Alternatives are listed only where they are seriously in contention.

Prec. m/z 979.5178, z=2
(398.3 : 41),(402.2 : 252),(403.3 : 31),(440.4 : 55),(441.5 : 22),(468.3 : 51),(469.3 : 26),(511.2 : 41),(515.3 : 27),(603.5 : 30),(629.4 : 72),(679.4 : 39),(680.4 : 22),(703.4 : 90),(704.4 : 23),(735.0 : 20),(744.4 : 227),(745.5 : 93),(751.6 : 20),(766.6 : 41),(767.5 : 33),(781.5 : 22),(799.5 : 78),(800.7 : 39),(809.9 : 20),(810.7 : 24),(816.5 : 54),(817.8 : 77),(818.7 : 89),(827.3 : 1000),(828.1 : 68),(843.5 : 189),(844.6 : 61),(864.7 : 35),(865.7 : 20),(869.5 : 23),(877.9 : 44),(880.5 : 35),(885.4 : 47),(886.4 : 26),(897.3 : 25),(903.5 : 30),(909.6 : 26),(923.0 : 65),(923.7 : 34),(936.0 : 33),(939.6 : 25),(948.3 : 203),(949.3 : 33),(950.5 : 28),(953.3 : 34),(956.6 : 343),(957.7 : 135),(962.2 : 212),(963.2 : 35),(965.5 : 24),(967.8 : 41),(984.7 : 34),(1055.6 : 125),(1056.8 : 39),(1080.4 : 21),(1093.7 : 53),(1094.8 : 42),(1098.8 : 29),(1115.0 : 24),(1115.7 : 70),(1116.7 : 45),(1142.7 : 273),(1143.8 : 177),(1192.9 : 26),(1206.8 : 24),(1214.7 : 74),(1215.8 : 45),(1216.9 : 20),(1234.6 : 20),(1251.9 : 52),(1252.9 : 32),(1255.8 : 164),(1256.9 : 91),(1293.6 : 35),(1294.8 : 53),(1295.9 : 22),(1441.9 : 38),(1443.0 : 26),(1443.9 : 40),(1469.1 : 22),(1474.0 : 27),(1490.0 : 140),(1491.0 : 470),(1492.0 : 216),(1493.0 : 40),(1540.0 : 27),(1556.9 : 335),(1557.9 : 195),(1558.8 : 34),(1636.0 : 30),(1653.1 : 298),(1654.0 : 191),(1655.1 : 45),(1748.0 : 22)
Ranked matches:
  (+57.02)-FTPNWLSVLVDNLPGTK - 85%
  something unlisted - 15%
Theoretical neutral mass: 1957.0309 Da
Matched intensity: 59%
Cleavages seen: 12 of 16
Protein: Tumor necrosis factor receptor superfamily member 11B (TNFRSF11B, O00300)
Position in protein: 215-231
Taxon: Homo sapiens
Residues the ladder does not order: F1-T2, P14-K17
Fragment ions: y4 (402.2); b3 (403.3); y5 (515.3); y6 (629.4); b5 (703.4); b5 M+1 (704.4); y7 (744.4); y7 M+1 (745.5); b6-NH3 (799.5); b6-NH3 M+1 (800.7); b6 (816.5); y15 2+ (827.3); y8 (843.5); y8 M+1 (844.6); b7-H2O (885.4); b7 (903.5); y9-NH3 (939.6); y9 (956.6); y9 M+1 (957.7); b8-H2O (984.7); y10 (1055.6); y10 M+1 (1056.8); b9 (1115.7); b9 M+1 (1116.7); y11 (1142.7); y11 M+1 (1143.8); b10 (1214.7); b10 M+1 (1215.8); y12 (1255.8); y12 M+1 (1256.9); y13 (1441.9); y13 M+1 (1443.0); b12 (1443.9); b13 (1556.9); b13 M+1 (1557.9); y15 (1653.1)

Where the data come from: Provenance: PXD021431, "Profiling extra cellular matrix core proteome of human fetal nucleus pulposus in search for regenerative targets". The material is from Homo sapiens. Sample conditions: material: nucleus pulposus tissue; extract: total protein (RIPA and 2% SDS), SDS-PAGE pre-fractionated. Digest: trypsin. Data were collected with CID fragmentation on LTQ Orbitrap Velos. Fragment masses are of low resolution, good to about 0.5 m/z.